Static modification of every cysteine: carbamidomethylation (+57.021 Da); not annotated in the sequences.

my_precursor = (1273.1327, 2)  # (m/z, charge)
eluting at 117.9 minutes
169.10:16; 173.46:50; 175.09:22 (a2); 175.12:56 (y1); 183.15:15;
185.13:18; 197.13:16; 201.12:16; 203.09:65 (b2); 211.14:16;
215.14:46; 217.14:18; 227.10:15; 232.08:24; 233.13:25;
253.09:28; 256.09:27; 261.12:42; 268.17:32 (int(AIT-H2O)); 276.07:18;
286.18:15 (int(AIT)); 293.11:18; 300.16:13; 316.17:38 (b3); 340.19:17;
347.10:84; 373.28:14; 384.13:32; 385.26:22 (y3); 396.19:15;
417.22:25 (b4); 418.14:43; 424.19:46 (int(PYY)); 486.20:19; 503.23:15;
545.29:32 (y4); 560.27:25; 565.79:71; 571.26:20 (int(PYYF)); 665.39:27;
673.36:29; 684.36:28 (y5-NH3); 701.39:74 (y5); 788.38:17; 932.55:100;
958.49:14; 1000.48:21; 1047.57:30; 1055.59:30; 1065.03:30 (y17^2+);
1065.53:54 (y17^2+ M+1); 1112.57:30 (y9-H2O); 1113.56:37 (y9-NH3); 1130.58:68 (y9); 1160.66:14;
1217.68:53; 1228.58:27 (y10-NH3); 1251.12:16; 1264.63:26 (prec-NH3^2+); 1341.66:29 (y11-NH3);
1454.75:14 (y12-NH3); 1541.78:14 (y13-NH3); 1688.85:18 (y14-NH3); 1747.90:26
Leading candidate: MAITPYYFSLIDLNSDRCPIR
Confidence: 0.90
PTMs: only the fixed ones; Monoisotopic mass: 2544.2505 Da; Explained intensity: 42%; Bonds covered: 8 of 20; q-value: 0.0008; Protein: L-lysine 2,3-aminomutase (kamA, Q8RHX4); Location: 59-79; Taxon: Fusobacterium nucleatum; Neutral mass: 2544.251 Da; Order not fixed by the main ion series: M1-A2, P5-D12, L13-D16, P19-I20

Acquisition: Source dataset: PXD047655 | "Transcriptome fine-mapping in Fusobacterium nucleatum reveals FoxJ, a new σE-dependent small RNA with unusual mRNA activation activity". Source species: Fusobacterium nucleatum subsp. nucleatum ATCC 23726. Experimental condition: strain: ATCC 23726; material: cells; genome: NZ_CP028109.1. Digestion was done with trypsin. Setup: Orbitrap Fusion, HCD.